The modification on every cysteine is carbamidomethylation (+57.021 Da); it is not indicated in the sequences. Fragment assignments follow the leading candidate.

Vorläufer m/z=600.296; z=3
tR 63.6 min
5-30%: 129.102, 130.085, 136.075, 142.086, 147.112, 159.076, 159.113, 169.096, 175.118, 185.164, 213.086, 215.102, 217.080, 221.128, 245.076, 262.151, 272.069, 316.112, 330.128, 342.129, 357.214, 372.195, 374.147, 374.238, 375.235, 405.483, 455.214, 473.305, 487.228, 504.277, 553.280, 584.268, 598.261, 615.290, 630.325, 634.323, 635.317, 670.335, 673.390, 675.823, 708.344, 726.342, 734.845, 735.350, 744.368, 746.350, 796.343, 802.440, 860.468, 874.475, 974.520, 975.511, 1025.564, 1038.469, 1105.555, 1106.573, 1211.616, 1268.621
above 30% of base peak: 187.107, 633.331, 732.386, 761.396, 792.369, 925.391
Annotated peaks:
129.102 → y_1-H2O
130.085 → y_1-NH3
136.075 → imm. Y
147.112 → y_1
342.129 → internal-PDE
357.214 → y_3-NH3
374.147 → internal-CVN
374.238 → y_3
455.214 → internal-PDEL
473.305 → y_4
487.228 → internal-CVNL
584.268 → b_4
633.331 → y_5
744.368 → y_6-NH3
761.396 → y_6
796.343 → b_6
874.475 → y_7
925.391 → b_7
1038.469 → b_8
Best match: KYEYPDELQCVNLK
Match confidence: 99%
Formula: C80H123N19O26S
Explained intensity: 39%
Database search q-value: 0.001
Neutral mass: 1797.866 Da
Termini: one end was not made by the enzyme

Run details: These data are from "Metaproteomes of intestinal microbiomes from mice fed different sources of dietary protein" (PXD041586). Sample details: strain: C57BL/6J; material: feces; treatment: 20% casein protein diet. Proteolytic enzyme: trypsin. The mass spectrometer used was Q Exactive HF, with HCD as the fragmentation method.